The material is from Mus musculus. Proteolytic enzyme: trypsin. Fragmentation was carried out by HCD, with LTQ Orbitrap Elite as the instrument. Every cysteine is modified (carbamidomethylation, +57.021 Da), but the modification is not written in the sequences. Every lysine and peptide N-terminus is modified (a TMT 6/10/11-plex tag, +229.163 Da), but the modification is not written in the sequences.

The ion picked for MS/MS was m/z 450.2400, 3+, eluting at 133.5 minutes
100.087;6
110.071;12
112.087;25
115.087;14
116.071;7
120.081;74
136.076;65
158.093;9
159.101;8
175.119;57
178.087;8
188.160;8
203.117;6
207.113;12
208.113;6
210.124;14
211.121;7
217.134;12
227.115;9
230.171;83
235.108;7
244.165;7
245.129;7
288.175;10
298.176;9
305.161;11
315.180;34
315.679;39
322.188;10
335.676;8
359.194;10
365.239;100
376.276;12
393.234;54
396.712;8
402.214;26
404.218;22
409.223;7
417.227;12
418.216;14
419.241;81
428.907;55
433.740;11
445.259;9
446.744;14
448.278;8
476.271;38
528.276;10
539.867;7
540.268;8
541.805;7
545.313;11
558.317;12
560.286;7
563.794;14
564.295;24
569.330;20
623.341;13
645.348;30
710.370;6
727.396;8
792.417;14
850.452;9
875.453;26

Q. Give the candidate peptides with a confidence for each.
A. YM(+15.99)FSRPFR, 99%

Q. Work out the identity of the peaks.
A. [(175.119, "y(1)+ +R"), (322.188, "y(2)+ +F"), (419.241, "y(3)+ +P"), (210.124, "y(3)++"), (288.175, "y(4)++ +R"), (393.234, "b(1)+ +Y"), (540.268, "b(2)+ +M(+15.99)"), (158.093, "y(1)-NH3+"), (305.161, "y(2)-NH3+"), (402.214, "y(3)-NH3+"), (558.317, "y(4)-NH3+"), (645.348, "y(5)-NH3+"), (792.417, "y(6)-NH3+"), (396.712, "y(6)-NH3++"), (476.271, "b(2)-CH4SO+"), (623.341, "b(3)-CH4SO+"), (710.370, "b(4)-CH4SO+"), (365.239, "a(1)+"), (428.907, "precursor-CH4SO+++"), (207.113, "internal FS-CO"), (217.134, "internal PF-CO"), (235.108, "internal FS"), (245.129, "internal PF"), (112.087, "imm R-NH3"), (120.081, "imm F"), (136.076, "imm Y"), (230.171, "tag ion")]

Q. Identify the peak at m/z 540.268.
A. m/z 540.268, ion b(2)+, the first 2 residues (YM), charge 1+.

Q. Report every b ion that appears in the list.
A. b1 and b2.

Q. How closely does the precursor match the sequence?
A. Compared with the calculated m/z (450.2393), the error amounts to +1.6 ppm.